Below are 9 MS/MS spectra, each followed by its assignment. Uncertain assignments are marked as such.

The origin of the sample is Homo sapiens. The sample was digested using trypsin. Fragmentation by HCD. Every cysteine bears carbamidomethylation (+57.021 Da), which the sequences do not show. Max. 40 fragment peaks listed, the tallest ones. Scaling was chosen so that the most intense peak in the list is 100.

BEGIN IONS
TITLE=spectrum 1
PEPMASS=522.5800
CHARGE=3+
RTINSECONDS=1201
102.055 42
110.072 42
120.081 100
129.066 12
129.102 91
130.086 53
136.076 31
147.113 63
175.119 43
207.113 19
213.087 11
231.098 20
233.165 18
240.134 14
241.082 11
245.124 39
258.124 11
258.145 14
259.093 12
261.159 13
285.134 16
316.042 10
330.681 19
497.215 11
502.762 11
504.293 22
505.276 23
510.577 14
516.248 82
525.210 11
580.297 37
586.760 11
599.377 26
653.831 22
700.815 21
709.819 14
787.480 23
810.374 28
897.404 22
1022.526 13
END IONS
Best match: EEFHEQSFRVEK via the M+1 peak
Est. probability: 90%
Monoisotopic mass: 1563.7318 Da
Peak assignments:
  120.081 immonium F
  129.102 y1-H2O
  516.248 p-H2O^3
  147.113 y1
  130.086 y1-NH3
  102.055 a1
  110.072 immonium H
  580.297 y9^2
  653.831 y10^2
  700.815 b11-H2O^2
  231.098 a2
  285.134 int(FH)
  709.819 b11^2
  258.145 y2-H2O
  1022.526 y8
  259.093 b2
  502.762 y8-H2O^2
  586.760 b9-H2O^2
  525.210 b4-H2O
  241.082 b2-H2O

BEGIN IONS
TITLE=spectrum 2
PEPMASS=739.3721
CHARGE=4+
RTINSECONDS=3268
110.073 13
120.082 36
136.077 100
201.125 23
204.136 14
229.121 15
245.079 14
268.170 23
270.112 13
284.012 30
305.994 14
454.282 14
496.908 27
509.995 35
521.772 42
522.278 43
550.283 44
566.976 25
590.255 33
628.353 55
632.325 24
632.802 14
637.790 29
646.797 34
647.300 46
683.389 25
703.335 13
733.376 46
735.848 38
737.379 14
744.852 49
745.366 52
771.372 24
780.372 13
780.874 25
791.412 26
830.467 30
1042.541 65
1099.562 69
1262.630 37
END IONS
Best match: [+42.0106]-HVFDHFSDPGLLTALYGPDFTQHLGK
Est. probability: 90%
Monoisotopic mass: 2953.4399 Da
Peak assignments:
  136.077 immonium Y
  1099.562 y10
  1042.541 y9
  550.283 y10^2
  522.278 y9^2 isotope
  521.772 y9^2
  1262.630 y11
  120.082 immonium F
  830.467 y7
  683.389 y6
  268.170 int(PGL)
  454.282 y4
  204.136 y2
  110.073 immonium H
  270.112 int(DPG)

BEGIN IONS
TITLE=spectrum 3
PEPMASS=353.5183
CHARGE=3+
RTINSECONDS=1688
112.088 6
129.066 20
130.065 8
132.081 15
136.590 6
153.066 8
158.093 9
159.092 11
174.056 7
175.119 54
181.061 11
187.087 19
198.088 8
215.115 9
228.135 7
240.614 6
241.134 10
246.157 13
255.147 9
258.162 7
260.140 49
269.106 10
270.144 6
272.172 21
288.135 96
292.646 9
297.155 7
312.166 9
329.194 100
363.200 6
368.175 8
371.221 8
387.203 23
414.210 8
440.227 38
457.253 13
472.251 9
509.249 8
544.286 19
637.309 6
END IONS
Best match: TWVQSQGPR
Est. probability: 99%
Monoisotopic mass: 1057.5305 Da
Peak assignments:
  329.194 y3
  288.135 b2
  175.119 y1
  260.140 a2
  440.227 y4-NH3
  387.203 b3
  272.172 y2
  544.286 y5
  457.253 y4
  159.092 immonium W
  255.147 y2-NH3
  312.166 y3-NH3
  158.093 y1-NH3
  228.135 int(VQ)
  112.088 immonium R-NH3
  136.590 y2^2

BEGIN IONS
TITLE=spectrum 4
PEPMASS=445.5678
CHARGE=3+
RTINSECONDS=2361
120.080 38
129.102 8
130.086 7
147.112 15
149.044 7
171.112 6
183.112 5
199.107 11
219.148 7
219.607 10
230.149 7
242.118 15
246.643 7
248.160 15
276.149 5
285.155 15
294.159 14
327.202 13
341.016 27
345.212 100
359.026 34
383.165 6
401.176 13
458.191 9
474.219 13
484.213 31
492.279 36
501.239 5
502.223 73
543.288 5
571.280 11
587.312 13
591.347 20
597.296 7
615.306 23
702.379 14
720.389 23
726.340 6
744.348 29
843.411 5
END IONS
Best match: [+43.0058]-ELDTIEVFPTK
Est. probability: 90%
Monoisotopic mass: 1333.6765 Da
Peak assignments:
  345.212 y3
  120.080 immonium F
  492.279 y4
  720.389 y6
  591.347 y5
  248.160 y2
  147.112 y1
  702.379 y6-H2O
  327.202 y3-H2O
  199.107 int(PT)
  129.102 y1-H2O
  230.149 y2-H2O
  246.643 y4^2
  130.086 y1-NH3
  171.112 int(PT-CO)
  843.411 b7

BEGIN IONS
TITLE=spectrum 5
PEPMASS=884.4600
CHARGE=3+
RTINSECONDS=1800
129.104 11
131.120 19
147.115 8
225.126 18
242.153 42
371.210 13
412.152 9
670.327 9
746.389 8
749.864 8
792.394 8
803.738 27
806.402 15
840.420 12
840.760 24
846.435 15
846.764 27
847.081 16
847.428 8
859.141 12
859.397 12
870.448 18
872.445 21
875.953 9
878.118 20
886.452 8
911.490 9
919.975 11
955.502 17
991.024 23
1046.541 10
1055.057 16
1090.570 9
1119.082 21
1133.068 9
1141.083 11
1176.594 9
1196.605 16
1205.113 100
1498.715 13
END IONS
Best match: AAVKAVVASSRLGSASSSHGSIQESHK
Est. probability: 60%
Peak assignments:
  242.153 b3
  806.402 y16^2
  1498.715 y15
  371.210 y3
  129.104 y1-H2O
  1133.068 y23-NH3^2
  147.115 y1
  749.864 y15^2

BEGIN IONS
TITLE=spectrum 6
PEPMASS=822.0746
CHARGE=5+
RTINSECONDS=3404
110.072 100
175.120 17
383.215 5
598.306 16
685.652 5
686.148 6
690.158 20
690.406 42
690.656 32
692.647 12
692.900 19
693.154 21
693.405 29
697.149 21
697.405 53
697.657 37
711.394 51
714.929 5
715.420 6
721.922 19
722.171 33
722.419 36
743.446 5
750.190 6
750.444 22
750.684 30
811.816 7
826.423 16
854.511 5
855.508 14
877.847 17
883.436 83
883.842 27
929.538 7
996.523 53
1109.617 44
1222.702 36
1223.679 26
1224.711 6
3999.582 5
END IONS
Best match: LVFKMRFYRLLQIRAEALLAAGSHVIILGDLNTAHR
Est. probability: 90%
Monoisotopic mass: 4105.3251 Da
Peak assignments:
  110.072 immonium H
  883.436 y8
  996.523 y9
  711.394 y6
  1109.617 y10
  1222.702 y11
  1223.679 b9-H2O
  750.444 b18^3
  175.120 y1
  826.423 y7
  598.306 y5
  811.816 b20^3
  854.511 b22^3
  383.215 y3

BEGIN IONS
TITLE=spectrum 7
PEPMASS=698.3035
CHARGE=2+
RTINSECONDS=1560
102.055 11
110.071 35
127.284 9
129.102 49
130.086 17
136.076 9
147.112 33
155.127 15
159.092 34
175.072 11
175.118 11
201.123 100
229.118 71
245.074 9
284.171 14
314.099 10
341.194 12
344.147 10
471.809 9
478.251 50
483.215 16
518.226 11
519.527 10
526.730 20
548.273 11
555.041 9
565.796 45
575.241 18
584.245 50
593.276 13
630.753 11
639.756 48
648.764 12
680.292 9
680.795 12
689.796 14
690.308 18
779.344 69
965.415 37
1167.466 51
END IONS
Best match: VEN[+0.9840]SWGEDHGHK
Est. probability: 99%
Monoisotopic mass: 1394.5851 Da
Peak assignments:
  201.123 a2
  229.118 b2
  779.344 y7
  1167.466 y10
  478.251 y4
  584.245 y10^2
  129.102 y1-H2O
  639.756 y11-H2O^2
  965.415 y8
  110.071 immonium H
  159.092 immonium W
  147.112 y1
  526.730 y9^2
  575.241 y10-H2O^2
  130.086 y1-NH3
  483.215 y8^2
  689.796 p-NH3^2
  284.171 y2
  593.276 y5
  341.194 y3
  648.764 y11^2
  102.055 immonium E
  518.226 y9-NH3^2
  344.147 b3

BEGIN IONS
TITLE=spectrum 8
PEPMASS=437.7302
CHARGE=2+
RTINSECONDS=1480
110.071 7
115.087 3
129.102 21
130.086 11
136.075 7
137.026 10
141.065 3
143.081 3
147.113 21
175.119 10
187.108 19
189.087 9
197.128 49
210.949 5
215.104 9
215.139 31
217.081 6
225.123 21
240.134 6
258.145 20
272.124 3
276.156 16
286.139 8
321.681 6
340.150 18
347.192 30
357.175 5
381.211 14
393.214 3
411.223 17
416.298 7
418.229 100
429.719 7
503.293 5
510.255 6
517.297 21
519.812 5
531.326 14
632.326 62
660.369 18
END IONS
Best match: [+42.0106]-TVDVAAEK
Est. probability: 99%
Monoisotopic mass: 873.4444 Da
Peak assignments:
  418.229 y4
  632.326 y6
  215.139 a2
  347.192 y3
  517.297 y5
  129.102 y1-H2O
  225.123 b2-H2O
  147.113 y1
  258.145 y2-H2O
  187.108 int(VD-CO)
  340.150 b3-H2O
  276.156 y2
  130.086 y1-NH3
  215.104 int(VD)
  286.139 int(DVA)
  510.255 b5-H2O
  357.175 int(DVAA)
  272.124 int(AAE)
  115.087 int(AA-CO)
  143.081 int(AA)

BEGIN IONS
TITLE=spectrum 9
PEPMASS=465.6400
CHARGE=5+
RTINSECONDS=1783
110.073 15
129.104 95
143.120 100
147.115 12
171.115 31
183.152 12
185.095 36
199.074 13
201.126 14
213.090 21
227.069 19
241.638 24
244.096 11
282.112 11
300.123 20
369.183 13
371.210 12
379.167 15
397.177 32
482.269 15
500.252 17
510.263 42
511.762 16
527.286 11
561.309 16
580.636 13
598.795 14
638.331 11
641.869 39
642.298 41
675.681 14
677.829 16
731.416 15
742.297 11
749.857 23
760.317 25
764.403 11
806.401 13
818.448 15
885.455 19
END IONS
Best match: [+42.0106]-AVVASSRLGSASSSHGSIQESHK
Est. probability: 90%
Monoisotopic mass: 2323.1516 Da
Peak assignments:
  129.104 y1-H2O
  749.857 y15^2
  885.455 y8
  500.252 y4
  677.829 y13^2
  511.762 y9^2
  110.073 immonium H
  598.795 y11^2
  806.401 y16^2
  147.115 y1
  371.210 y3